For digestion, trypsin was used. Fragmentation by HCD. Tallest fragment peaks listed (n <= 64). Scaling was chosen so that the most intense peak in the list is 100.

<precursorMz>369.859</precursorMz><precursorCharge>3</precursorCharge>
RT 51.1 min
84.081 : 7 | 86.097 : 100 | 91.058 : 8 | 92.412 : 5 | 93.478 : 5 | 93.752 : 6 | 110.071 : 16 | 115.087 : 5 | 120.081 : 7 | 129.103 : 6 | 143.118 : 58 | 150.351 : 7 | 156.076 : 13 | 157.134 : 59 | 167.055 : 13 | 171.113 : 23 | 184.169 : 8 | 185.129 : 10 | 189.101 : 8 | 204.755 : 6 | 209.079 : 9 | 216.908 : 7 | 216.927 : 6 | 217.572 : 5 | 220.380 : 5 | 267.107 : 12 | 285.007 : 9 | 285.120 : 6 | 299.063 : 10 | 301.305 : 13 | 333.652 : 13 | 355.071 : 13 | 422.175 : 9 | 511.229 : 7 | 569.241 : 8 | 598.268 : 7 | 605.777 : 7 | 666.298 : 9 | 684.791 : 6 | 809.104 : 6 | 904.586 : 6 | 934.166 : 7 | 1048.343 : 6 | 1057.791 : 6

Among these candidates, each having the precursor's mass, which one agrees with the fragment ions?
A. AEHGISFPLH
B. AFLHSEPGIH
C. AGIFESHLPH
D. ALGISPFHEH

(D)
b and y ions that find a matching peak: 1 for A, 1 for B, 1 for C and 7 for D.

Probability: 99%
Peak labels: 86.097: imm L/I, 110.071: imm H, 120.081: imm F, 143.118: int LG-28, 156.076: y1, 157.134: a2, 171.113: int LG, 185.129: b2, 267.107: y2-18, 285.120: y2, 333.652: y5^2+, 422.175: y3, 511.229: int PFHE, 569.241: y4, 666.298: y5